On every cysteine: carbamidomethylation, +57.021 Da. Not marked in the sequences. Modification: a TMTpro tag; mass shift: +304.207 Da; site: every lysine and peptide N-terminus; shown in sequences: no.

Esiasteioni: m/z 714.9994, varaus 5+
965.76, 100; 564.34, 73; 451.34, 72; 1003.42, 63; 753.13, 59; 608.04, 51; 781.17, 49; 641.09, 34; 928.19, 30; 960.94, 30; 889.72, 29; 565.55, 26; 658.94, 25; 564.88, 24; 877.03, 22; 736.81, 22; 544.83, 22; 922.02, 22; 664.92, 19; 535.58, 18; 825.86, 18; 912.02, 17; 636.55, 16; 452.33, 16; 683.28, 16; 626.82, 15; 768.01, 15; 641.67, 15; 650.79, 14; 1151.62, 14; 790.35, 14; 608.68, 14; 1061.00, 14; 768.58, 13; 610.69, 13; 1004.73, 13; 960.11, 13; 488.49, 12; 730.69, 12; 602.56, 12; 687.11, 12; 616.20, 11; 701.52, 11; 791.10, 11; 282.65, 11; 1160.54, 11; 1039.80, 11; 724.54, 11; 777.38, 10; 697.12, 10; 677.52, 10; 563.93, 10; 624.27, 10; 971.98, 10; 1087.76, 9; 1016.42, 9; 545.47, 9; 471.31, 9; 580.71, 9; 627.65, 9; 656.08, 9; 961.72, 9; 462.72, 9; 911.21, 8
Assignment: AFAFVTFADDKVAQSLCGEDLIIK [strong]
Chemical formula: C145[13C]21H263N31[15N]6O46S | Precursor error: -0.5 ppm | Matched intensity: 15% | Bonds covered: 5 of 23 | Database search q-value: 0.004 | Protein match: TAR DNA-binding protein 43 (Tardbp, Q921F2) | Position in protein: 228-251 | Neutral mass: 3569.961 Da | Residues whose order the peaks leave open: A1-V12, A13-Q14, S15-L21
Annotated peaks: 451.34 y1 | 452.33 y1 M+1 | 564.34 y2 | 677.52 y3 | 825.86 y12^2+ | 1061.00 b14^2+

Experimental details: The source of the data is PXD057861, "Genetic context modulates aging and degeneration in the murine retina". The specimen is from Mus musculus. Recorded for this sample: material: retina; mixed conditions: nine mouse strains at 4, 12 and 18 months, both sexes, plus pooled carrier channel. Proteins were subjected to digestion with trypsin. Measured on Orbitrap Eclipse (CID). Low-resolution MS/MS; allow 0.5 m/z on fragment masses.